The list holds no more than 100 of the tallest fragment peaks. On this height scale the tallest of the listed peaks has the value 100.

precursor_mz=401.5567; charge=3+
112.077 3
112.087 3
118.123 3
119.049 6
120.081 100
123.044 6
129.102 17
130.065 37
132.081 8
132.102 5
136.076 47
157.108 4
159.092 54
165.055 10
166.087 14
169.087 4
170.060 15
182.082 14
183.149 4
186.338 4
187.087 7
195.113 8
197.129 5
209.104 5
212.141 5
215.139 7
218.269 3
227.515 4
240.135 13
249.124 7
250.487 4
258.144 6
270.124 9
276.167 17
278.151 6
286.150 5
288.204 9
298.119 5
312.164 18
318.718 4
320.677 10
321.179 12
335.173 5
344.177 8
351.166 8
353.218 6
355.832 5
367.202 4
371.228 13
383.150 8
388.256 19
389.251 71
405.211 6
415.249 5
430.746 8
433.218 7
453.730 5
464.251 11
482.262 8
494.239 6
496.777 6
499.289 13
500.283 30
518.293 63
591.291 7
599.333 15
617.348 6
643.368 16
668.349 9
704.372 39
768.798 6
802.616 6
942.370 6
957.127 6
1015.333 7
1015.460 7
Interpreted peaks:
y1 +L	132.102
y2 +R	288.204
y3 +T	389.251
y4 +E	518.293
y5 +W	704.372
y6+++ +Q	278.151
b2 +KE	258.144
b3 +I	371.228
b4 +Q	499.289
y4-H2O	500.283
y5-NH3++	344.177
y7-H2O++	464.251
b2-H2O	240.135
b3-H2O	353.218
b4-NH3	482.262
imm R-NH3	112.087
imm W	159.092
Assignment: KEIQWETRL - 0.99
Modifications: none | Formula: C54H87N15O16 | Precursor mass error: +2.3 ppm | Explained intensity: 37% | Bonds covered: 7 of 8 | Protein: Oxysterol-binding protein-related protein 9 (OSBPL9, Q96SU4) | Protein's organism: Homo sapiens | Neutral mass: 1201.648 Da

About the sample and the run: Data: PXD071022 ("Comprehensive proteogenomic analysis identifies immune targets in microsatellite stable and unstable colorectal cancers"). Sample origin: Homo sapiens. Experimental condition: material: primary tumor tissue (large intestine); clinical group: colorectal adenocarcinoma; extract: HLA class I peptides (W6/32 immunoprecipitation). Enzyme: none (no digestion step). Measurements were performed with Orbitrap Ascend as the instrument.